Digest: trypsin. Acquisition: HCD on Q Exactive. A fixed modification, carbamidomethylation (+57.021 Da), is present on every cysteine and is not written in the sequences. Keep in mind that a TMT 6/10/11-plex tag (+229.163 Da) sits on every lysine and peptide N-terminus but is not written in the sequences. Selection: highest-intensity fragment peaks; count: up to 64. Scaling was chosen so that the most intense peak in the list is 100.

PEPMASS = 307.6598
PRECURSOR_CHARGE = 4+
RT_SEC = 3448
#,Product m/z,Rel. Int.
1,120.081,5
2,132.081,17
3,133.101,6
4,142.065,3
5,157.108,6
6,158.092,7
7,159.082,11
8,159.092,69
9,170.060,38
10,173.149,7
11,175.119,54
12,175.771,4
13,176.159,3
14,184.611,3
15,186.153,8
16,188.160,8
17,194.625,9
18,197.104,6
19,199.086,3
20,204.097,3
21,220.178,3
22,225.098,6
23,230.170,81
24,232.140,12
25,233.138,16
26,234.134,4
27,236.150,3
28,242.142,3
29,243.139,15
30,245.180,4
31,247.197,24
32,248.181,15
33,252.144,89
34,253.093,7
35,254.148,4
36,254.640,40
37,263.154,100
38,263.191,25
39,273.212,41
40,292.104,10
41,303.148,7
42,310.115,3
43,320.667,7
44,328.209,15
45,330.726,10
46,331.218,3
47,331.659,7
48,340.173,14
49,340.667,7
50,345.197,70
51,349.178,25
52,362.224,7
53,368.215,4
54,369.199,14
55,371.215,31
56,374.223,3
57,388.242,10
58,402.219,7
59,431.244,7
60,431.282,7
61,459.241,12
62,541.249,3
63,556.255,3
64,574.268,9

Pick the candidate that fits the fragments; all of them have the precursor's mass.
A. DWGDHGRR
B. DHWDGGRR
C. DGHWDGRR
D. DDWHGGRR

DWGDHGRR, candidate A. Count of matched b and y ions: 9 for A, 5 for B, 6 for C and 5 for D.

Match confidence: 99%
Assigned peaks:
ion	m/z
y1	175.119
y2	331.218
y3	388.242
y3^2	194.625
y4^2	263.154
y4^3	175.771
y5^2	320.667
y6^2	349.178
b1	345.197
y1-18	157.108
y1-17	158.092
y3-17	371.215
y4-17^2	254.640
y6-18^2	340.173
y6-17^2	340.667
internal DH-28	225.098
internal DH	253.093
internal GDH	310.115
imm W	159.092
intact tag	230.170